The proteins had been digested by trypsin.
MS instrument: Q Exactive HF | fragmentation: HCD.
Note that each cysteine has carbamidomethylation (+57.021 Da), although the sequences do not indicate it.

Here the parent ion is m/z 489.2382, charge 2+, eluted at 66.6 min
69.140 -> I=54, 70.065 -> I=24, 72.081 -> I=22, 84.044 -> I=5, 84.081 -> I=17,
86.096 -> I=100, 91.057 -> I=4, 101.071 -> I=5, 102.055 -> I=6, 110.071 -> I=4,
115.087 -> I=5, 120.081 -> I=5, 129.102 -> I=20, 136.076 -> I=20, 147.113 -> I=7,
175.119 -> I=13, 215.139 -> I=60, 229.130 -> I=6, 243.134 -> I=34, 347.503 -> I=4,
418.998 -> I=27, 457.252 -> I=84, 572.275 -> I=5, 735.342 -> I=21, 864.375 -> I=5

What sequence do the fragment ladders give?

The neutral mass is 976.462 Da for the 2+ precursor at m/z 489.2382.

y ladder, starting at 19.018 for water plus a proton, read from the C-terminus:
y1 175.119: +156.101 = R
y? 457.252: +282.133 = an unassigned stretch
y? 572.275: +115.023 = D
y? 735.342: +163.067 = Y
y? 864.375: +129.033 = E
Last y -> MH+ (whole peptide): 113.09 = L/I

What the steps support is LEYD{282.133}R; they leave the rest open. L is written for L/I.

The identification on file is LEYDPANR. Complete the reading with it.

PAN accounts for the 282.133 gap (calc. 282.133).
The whole peptide comes to 976.461 Da, against 976.462 measured.

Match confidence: 0.99
Explained peaks:
70.065 Imm-P
84.044 Imm-E-H2O
86.096 Imm-L/I
102.055 Imm-E
136.076 Imm-Y
175.119 y1
215.139 a2
229.130 y4 2+
243.134 b2
457.252 y4
572.275 y5
735.342 y6
864.375 y7